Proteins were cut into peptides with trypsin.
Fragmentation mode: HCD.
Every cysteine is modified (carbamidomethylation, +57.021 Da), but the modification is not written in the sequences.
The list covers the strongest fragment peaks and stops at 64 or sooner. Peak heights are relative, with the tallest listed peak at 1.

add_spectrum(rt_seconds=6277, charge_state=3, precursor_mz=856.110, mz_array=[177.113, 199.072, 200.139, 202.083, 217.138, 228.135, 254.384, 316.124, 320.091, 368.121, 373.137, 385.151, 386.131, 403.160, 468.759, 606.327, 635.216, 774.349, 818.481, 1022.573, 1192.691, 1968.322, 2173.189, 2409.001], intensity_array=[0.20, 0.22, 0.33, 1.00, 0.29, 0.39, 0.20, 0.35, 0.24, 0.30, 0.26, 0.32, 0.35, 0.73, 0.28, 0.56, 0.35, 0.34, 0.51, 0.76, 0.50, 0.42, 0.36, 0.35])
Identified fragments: 606.33 y5, 818.48 y7, 1022.57 y9, 1192.69 y11, 774.35 b8, 228.14 int(VAG)
Assignment: DGVCAASLPTTMAVVAGFLVMNTLK
Confidence in the match: about even